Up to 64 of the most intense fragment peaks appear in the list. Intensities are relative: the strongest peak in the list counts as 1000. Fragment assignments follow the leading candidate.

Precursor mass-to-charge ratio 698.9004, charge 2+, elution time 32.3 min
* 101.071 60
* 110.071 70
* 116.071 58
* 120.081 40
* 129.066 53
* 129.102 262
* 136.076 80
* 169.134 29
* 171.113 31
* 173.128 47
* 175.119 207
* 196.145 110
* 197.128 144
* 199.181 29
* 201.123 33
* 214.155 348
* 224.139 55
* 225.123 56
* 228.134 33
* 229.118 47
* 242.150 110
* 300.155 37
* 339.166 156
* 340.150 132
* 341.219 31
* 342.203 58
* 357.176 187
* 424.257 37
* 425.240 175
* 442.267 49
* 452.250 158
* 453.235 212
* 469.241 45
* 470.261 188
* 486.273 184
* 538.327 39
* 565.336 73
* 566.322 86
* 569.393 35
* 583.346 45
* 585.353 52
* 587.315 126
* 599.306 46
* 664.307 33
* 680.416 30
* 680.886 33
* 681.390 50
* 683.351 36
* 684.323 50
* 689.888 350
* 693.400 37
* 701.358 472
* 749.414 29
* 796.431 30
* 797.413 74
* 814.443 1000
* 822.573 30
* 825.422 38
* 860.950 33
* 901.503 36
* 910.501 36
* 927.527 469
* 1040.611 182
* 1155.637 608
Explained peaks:
  175.119 y1
  587.315 y5
  701.358 y6
  814.443 y7
  927.527 y8
  1040.611 y9
  1155.637 y10
  242.150 b2
  357.176 b3
  470.261 b4
  583.346 b5
  469.241 y4-NH3
  683.351 y6-H2O
  796.431 y7-H2O
  797.413 y7-NH3
  910.501 y8-NH3
  224.139 b2-H2O
  225.123 b2-NH3
  339.166 b3-H2O
  340.150 b3-NH3
  452.250 b4-H2O
  453.235 b4-NH3
  565.336 b5-H2O
  566.322 b5-NH3
  101.071 a1
  214.155 a2
  442.267 a4
  689.888 precursor-H2O 2+
  169.134 int. PV-CO
  197.128 int. PV
  201.123 int. ID-CO
  228.134 int. IN
  229.118 int. ID
  341.219 int. IIN
  342.203 int. IDL
Peptide call: QIDLIINTPVDR [good]
Error: +10.1 ppm
Share of listed intensity explained: 77%
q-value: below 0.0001
Neutral mass: 1395.786 Da

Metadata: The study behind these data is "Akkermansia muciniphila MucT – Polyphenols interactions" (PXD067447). Organism of origin: Akkermansia muciniphila ATCC BAA-835. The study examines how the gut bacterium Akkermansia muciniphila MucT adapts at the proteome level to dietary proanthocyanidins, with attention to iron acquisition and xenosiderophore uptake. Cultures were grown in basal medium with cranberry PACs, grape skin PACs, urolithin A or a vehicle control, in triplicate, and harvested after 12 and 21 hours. The sample: strain: MucT (ATCC BAA-835); material: cells; medium: basal medium; treatment: vehicle control; time: 21 h. Digestion of the proteins employed trypsin. The fragmentation method was HCD, and the measurements were made on Orbitrap Exploris 480.